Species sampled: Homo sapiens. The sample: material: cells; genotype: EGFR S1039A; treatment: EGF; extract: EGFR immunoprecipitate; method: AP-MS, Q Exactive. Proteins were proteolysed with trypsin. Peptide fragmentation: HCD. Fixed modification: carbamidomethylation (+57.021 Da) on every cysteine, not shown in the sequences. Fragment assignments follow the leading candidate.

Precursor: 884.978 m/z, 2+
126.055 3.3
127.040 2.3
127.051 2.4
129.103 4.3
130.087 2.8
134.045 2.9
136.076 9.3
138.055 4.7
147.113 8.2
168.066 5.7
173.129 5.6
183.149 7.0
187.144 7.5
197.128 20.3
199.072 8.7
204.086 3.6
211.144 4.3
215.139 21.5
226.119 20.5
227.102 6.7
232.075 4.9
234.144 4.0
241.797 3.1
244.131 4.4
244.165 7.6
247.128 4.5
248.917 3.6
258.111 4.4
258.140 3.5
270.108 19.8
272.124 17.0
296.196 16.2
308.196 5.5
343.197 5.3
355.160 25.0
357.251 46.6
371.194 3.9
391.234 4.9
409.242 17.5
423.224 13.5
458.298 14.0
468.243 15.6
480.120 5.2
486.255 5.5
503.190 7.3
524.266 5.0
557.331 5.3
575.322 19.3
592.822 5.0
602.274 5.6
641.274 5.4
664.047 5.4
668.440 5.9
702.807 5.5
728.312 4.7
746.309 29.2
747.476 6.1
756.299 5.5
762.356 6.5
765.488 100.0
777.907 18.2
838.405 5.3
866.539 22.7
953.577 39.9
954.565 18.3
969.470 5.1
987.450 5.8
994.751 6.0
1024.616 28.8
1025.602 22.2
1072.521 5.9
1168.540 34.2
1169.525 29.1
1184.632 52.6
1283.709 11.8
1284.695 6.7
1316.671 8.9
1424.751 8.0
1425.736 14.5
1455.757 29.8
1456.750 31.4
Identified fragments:
  765.488 y7
  1184.632 y11
  357.251 y3
  953.577 y9
  1456.750 y14 isotope
  1455.757 y14
  1024.616 y10
  866.539 y8
  215.139 b2
  197.128 b2-H2O
  777.907 y15(2+)
  409.242 int. TPPL
  272.124 int. VN(deam)G
  296.196 b3-H2O
  468.243 b5-H2O
  458.298 y4
  1283.709 y12
  147.113 y1
  187.144 a2
  183.149 int. PL-CO
  747.476 y7-H2O
  668.440 y6
  987.450 b10-NH3
  308.196 int. PPL
  486.255 b5
  592.822 y11(2+)
  232.075 int. CA
  129.103 y1-H2O
  211.144 int. PL
  371.194 int. VN(deam)GV
  130.087 y1-NH3
Matches:
  LTVN(deam)GVCASTPPLTPIK, probability 0.99
Modified residues: deamidation on N4; Share of listed intensity explained: 56%; Bond coverage: 12 of 16; Source protein: ERBB receptor feedback inhibitor 1 (ERRFI1, Q9UJM3); Species: Homo sapiens; Neutral mass: 1767.941 Da